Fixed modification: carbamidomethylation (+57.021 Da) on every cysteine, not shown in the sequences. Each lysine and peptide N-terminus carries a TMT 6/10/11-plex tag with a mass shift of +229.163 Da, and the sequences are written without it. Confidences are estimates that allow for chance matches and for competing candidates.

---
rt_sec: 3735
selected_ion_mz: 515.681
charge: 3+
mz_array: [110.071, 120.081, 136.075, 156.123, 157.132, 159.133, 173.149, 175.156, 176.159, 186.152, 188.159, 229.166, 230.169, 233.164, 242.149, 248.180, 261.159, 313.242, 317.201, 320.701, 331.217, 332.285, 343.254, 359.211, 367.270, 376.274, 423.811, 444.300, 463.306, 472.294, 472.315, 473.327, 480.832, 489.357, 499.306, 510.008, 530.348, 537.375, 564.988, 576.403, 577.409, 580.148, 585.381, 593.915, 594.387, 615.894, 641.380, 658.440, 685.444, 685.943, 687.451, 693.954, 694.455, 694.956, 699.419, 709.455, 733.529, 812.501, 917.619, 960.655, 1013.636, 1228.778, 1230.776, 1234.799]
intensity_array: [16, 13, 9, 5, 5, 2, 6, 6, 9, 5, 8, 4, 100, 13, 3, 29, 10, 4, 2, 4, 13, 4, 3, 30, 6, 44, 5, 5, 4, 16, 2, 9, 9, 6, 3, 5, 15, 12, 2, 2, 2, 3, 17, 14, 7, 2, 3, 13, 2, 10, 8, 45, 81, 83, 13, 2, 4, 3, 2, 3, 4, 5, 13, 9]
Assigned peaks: tag ion at 230.169; a1 at 331.217; b1 at 359.211; y2(2+) at 367.270; y1 at 376.274; y3(2+) at 423.811; a2 at 444.300; b2 at 472.294; y4-NH3(2+) at 472.315; y4(2+) at 480.832; precursor-NH3(3+) at 510.008; y5(2+) at 537.375; b3 at 585.381; y6(2+) at 593.915; b4 at 699.419; y2 at 733.529; b5 at 812.501; y4 at 960.655
Call: ELLNLKK
Confidence: near certain, 99%
Formula: C63[13C]12H132N13[15N]3O17 | Calculated monoisotopic mass: 1544.0270 Da | Matched intensity: 38% | Bond coverage: 6 of 6 | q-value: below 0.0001 | Protein match: Protein LTV1 homolog (Ltv1, Q6NSQ7) | Location: 457-463 | Species: Mus musculus

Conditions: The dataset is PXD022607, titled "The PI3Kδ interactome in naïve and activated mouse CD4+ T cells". Sample: Mus musculus. The sample: material: CD4+ T cell blasts; extract: streptavidin affinity purification; mixed: p110δ-AviTag vs control pull-down, unstimulated vs TCR-stimulated. The sample was digested using trypsin. Spectra were acquired by HCD fragmentation; the instrument was Q Exactive Plus.